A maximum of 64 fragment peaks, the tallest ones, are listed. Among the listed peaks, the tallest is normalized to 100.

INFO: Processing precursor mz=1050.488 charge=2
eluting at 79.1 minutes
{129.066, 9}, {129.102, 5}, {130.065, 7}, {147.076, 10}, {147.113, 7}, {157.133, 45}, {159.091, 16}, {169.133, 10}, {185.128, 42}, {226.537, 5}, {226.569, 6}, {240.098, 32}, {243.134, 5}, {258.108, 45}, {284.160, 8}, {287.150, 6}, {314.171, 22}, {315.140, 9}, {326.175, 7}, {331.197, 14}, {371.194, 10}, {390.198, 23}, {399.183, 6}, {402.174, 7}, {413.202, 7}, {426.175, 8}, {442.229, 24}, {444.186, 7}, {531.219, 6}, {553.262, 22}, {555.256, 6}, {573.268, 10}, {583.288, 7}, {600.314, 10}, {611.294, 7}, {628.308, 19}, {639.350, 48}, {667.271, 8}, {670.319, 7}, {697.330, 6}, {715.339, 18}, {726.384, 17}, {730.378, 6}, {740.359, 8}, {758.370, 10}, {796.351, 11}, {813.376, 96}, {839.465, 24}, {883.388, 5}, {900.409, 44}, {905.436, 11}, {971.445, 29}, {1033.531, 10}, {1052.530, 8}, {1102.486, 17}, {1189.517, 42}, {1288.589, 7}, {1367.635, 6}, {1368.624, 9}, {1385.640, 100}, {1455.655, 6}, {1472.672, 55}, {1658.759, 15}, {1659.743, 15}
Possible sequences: {"AIEQWSPVSMASPYYNEK": "99%"}
PTMs: none; Explained intensity: 75%; Bond coverage: 14 of 17; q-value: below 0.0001; From protein: ABC-type dipeptide transport system, periplasmic component (Ferpe_1837, H9UEE5); Residues: 348-365; Taxon: Fervidobacterium pennivorans; Specificity: one end was not made by the enzyme
Labelled peaks:
{129.066, 9} (?), {129.102, 5} (y1-H2O), {130.065, 7} (?), {147.076, 10} (?), {147.113, 7} (y1), {157.133, 45} (a2), {159.091, 16} (imm. W), {169.133, 10} (?), {185.128, 42} (b2), {226.537, 5} (?), {226.569, 6} (?), {240.098, 32} (int. EQ-H2O), {243.134, 5} (int. IE), {258.108, 45} (int. EQ), {284.160, 8} (int. SPV), {287.150, 6} (?), {314.171, 22} (b3), {315.140, 9} (?), {326.175, 7} (?), {331.197, 14} (?), {371.194, 10} (int. IEQ), {390.198, 23} (y3), {399.183, 6} (?), {402.174, 7} (int. QWS), {413.202, 7} (?), {426.175, 8} (int. EQW-H2O), {442.229, 24} (b4), {444.186, 7} (int. EQW), {531.219, 6} (int. EQWS), {553.262, 22} (y4), {555.256, 6} (?), {573.268, 10} (int. PVSMAS), {583.288, 7} (?), {600.314, 10} (a5), {611.294, 7} (?), {628.308, 19} (b5), {639.350, 48} (?), {667.271, 8} (int. PYYNE), {670.319, 7} (?), {697.330, 6} (b6-H2O), {715.339, 18} (b6), {726.384, 17} (?), {730.378, 6} (?), {740.359, 8} (?), {758.370, 10} (?), {796.351, 11} (y6-NH3), {813.376, 96} (y6), {839.465, 24} (?), {883.388, 5} (y7-NH3), {900.409, 44} (y7), {905.436, 11} (?), {971.445, 29} (y8), {1033.531, 10} (?), {1052.530, 8} (?), {1102.486, 17} (y9), {1189.517, 42} (y10), {1288.589, 7} (y11), {1367.635, 6} (b13-NH3), {1368.624, 9} (y12-NH3), {1385.640, 100} (y12), {1455.655, 6} (y13-NH3), {1472.672, 55} (y13), {1658.759, 15} (y14), {1659.743, 15} (?)

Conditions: The biological material was derived from Fervidobacterium pennivorans DSM 9078. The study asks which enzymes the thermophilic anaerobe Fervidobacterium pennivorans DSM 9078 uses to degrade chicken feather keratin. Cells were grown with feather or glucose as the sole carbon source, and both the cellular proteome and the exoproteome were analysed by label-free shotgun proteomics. The sample: strain: DSM 9078; genome: CP003260. Digestion of the proteins employed trypsin. MS/MS acquired on Orbitrap Exploris 480.